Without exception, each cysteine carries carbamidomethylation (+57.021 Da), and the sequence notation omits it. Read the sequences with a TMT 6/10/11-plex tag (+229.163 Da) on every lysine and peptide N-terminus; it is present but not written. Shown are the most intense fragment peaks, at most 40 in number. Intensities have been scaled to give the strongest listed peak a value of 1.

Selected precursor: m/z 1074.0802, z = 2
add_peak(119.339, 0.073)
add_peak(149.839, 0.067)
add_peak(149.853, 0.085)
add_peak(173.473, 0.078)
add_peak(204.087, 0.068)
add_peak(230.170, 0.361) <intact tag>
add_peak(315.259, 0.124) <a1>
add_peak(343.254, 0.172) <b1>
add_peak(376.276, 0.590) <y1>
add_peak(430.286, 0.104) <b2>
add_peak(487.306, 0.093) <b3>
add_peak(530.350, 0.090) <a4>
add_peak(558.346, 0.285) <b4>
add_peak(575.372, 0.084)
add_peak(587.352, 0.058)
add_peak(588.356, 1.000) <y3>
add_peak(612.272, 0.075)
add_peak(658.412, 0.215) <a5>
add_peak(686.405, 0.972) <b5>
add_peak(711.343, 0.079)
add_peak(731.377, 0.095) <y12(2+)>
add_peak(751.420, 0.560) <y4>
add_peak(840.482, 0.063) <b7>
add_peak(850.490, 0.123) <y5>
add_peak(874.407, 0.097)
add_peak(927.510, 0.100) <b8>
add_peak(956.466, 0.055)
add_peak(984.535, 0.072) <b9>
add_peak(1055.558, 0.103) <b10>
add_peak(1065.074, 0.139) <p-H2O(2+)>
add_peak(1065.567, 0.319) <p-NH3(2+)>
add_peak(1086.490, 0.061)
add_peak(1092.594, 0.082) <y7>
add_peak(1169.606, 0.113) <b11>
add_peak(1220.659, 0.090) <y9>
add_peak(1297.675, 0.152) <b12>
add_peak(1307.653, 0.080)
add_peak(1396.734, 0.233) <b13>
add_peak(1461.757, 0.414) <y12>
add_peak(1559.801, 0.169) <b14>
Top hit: ISGAQPGSGANQVYPDK
Confidence: firm
Lower-ranked matches: none in contention
Modifications: only the fixed ones
Elemental formula: C88[13C]8H153N23[15N]2O30
Error: +1.6 ppm
Backbone bonds with an ion: 14 of 16
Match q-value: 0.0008

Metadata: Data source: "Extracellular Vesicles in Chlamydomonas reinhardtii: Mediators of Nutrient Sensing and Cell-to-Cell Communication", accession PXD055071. Source species: Chlamydomonas reinhardtii. Sample details: material: extracellular vesicles from culture medium. The sample was digested using trypsin. For these measurements the instrument was Orbitrap Fusion and fragmentation was done by HCD.